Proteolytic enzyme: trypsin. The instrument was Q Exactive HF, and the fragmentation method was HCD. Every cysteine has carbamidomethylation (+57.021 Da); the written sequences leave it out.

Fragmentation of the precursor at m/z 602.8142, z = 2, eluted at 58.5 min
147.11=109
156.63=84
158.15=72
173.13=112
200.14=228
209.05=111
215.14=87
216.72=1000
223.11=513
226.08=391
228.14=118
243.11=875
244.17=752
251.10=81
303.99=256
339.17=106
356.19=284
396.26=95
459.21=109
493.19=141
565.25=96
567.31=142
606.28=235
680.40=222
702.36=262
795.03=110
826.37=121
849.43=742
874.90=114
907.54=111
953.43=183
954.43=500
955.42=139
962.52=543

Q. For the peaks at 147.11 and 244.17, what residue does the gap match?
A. The gap is 97.06, which matches proline (P), residue mass 97.05.

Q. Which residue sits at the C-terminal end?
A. Lysine, K.

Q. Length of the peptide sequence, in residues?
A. Peptide length = 10 residues.

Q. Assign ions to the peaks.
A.
147.11  y(1)
244.17  y(2)
702.36  y(6)
849.43  y(7)
962.52  y(8)
243.11  b(2)
356.19  b(3)
226.08  b(2)-NH3
339.17  b(3)-NH3
459.21  int SEEI
493.19  int FSEE

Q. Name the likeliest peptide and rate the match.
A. NQIFSEEIPK
Certainty: 99%

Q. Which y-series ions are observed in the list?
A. y1, y2, y6, y7 and y8.

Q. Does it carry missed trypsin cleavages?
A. No site was missed.